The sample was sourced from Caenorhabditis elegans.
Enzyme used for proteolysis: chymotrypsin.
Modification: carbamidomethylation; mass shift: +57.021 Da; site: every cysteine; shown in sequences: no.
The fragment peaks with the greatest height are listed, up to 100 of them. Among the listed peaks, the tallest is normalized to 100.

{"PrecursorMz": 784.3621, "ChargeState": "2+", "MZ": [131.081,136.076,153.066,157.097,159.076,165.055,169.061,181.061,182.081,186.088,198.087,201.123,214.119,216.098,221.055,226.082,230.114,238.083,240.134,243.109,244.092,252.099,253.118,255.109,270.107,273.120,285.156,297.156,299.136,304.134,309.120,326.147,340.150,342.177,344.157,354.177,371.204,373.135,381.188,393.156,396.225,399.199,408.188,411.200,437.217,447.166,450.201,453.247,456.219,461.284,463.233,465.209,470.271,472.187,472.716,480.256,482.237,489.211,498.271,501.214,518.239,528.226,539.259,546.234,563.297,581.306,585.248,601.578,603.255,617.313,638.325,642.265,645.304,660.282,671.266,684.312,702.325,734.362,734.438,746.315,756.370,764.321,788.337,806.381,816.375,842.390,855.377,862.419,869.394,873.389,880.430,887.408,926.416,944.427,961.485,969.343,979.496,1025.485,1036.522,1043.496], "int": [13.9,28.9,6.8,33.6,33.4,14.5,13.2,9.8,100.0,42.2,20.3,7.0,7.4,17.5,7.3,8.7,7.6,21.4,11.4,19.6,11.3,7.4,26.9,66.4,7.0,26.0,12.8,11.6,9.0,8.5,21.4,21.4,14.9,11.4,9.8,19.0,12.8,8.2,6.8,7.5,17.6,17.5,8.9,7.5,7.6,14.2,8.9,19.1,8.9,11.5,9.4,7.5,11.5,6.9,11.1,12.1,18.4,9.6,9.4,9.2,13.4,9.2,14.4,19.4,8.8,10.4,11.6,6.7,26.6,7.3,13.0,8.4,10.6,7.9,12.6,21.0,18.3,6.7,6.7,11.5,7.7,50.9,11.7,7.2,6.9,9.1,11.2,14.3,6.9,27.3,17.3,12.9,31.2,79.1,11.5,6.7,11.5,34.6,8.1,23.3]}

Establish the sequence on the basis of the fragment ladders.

Precursor record: m/z 784.3621 | charge 2+ | neutral mass 1566.710 Da.

y series, C-terminal end first, starting from the mass of water plus a proton (19.018):
y1 182.081: +163.063 = Y
y2 253.118: +71.037 = A
y3 340.150: +87.032 = S
What is left from the last y ion to MH+: 1227.57 = a stretch of undetermined residues

Reading the b ions from the N-terminus, with a proton (1.007) as the start:
b ion 157.097: +156.090 = a mass that would fit R, or G + V
b ion 214.119: +57.022 = G
b ion 342.177: +128.058 = Q
b ion 399.199: +57.022 = G
b ion 498.271: +99.072 = V
b ion 645.304: +147.033 = M(+15.99)
b ion 702.325: +57.021 = G
b ion 816.375: +114.050 = a mass that would fit N, or G + G
b ion 873.389: +57.014 = G
b ion 944.427: +71.038 = A
b ion 1043.496: +99.069 = V

From b 1043.496, y 340.150 and the neutral mass: 185.08 = a mass that would fit A + N, or G + Q

The steps fix (156.090 Da)GQGVM[Oxidation]G(114.050 Da)GAV(185.08 Da)SAY, where a mass stands for residues that they leave open.

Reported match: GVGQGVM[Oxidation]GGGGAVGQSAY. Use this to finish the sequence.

GV weighs 156.090, for the gap of 156.090.
GG weighs 114.043, for the gap of 114.050.
GQ weighs 185.080, for the gap of 185.08.
Calculated mass 1566.710 Da; observed 1566.710 Da.

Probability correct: 99%
Peak assignments:
| m/z | ion |
|---|---|
| 182.081 | y1 |
| 944.427 | b12 |
| 255.109 | internal-GQS-H2O |
| 186.088 | internal-GGA |
| 1025.485 | b13-H2O |
| 157.097 | b2 |
| 926.416 | b12-H2O |
| 136.076 | imm. Y |
| 873.389 | b11 |
| 253.118 | y2 |
| 273.120 | internal-GQS |
| 1043.496 | b13 |
| 684.312 | b8-H2O |
| 243.109 | internal-GQG |
| 702.325 | b8 |
| 399.199 | b5 |
| 880.430 | b12-CH4SO |
| 340.150 | y3 |
| 638.325 | b8-CH4SO |
| 285.156 | internal-VGQ |
| 371.204 | a5 |
| 480.256 | b6-H2O |
| 979.496 | b13-CH4SO |
| 470.271 | a6 |
| 342.177 | b4 |
| 855.377 | b11-H2O |
| 645.304 | b7 |
| 581.306 | b7-CH4SO |
| 344.157 | internal-GQSA |
| 498.271 | b6 |
| 450.201 | y4-H2O |
| 304.134 | internal-GVM[Oxidation] |
| 1036.522 | b14-CH4SO |
| 214.119 | b3 |
| 617.313 | a7 |
| 816.375 | b10 |
| 381.188 | b5-H2O |